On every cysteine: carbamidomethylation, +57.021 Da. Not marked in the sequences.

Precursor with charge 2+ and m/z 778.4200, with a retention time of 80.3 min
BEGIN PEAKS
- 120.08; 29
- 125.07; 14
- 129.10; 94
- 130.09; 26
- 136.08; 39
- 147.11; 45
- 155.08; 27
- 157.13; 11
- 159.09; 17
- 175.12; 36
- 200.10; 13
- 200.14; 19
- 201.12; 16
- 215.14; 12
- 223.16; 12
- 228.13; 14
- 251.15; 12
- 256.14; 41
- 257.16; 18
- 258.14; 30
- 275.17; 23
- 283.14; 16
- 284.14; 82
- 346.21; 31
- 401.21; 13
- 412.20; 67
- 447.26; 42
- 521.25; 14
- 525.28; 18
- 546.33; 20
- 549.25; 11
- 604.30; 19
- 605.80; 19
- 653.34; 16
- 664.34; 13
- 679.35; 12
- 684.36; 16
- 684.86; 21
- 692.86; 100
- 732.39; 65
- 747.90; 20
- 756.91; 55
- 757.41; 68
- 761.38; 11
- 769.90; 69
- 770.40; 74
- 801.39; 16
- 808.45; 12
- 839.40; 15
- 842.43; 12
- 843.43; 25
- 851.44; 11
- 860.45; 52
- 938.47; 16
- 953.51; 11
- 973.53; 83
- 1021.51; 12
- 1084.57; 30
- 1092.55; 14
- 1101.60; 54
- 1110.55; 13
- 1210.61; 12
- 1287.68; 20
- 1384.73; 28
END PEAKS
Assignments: y1-18 129.10, y1-17 130.09, y1 147.11, immonium W 159.09, int. AQ 200.10, int. VT 201.12, b2-18 251.15, int. PW-28 256.14, y2-18 257.16, y2-17 258.14, y2 275.17, int. PW 284.14, y3 346.21, int. EVTA 401.21, int. PWQ 412.20, y4 447.26, int. PWQL 525.28, y5 546.33, int. PWQLQ 653.34, b5-17 679.35, y12-17^2+ 684.36, y12-17^2+ iso1 684.86, y12^2+ 692.86, y7 732.39, prec-17^2+ 769.90, prec-17^2+ iso1 770.40, y8-18 842.43, y8-17 843.43, y8 860.45, y9 973.53, y10-17 1084.57, b9-17 1092.55, y10 1101.60, b10 1210.61, y11 1287.68, y12 1384.73
Potential peptides:
* (carb)-KPWQLQGEVTAQK (prob. 90%)
Molecular formula: C69H110N20O21; Precursor error: +6.4 ppm; Backbone bonds with an ion: 11 of 12; Source protein: U3 small nucleolar ribonucleoprotein protein MPP10 (MPHOSPH10, O00566); Organism: Homo sapiens; Measured neutral mass: 1554.825 Da; Order not fixed by the main ion series: G7-E8

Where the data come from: The sample comes from Homo sapiens. Experimental condition: run type: fraction series; strain: HEK293; material: cells; dose: 250 µg peptide; fraction: 06. Proteolysis: trypsin. The peptide ions were fragmented by HCD.